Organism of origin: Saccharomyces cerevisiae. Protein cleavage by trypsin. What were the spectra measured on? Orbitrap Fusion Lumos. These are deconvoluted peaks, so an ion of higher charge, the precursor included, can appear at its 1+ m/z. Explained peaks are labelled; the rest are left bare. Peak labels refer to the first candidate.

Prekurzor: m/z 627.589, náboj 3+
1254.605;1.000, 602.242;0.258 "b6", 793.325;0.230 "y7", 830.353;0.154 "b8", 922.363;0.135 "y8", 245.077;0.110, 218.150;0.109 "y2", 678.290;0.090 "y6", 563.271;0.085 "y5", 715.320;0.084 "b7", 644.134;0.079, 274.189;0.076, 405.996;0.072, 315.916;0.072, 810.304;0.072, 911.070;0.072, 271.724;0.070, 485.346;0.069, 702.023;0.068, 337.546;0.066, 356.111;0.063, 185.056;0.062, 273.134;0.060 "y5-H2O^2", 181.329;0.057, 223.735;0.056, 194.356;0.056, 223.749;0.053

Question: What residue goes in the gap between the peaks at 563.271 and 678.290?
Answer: Measured gap 115.019 versus residue mass 115.027: a match to aspartate (D).

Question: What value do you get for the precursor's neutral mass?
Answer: 1879.745 Da = 3 × (m/z − 1.00728).

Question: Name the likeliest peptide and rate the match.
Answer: GGKDDEIDEEDDSEEAK 99%

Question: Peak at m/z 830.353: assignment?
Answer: mz=830.353; ion=b8; description=the first 8 residues (GGKDDEID), charge 1+

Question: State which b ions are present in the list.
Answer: b6, b7 and b8.

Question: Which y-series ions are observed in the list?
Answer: y2, y5, y6, y7 and y8.

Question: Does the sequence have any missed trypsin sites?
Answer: Missed cleavages: 1; C-terminal to K3.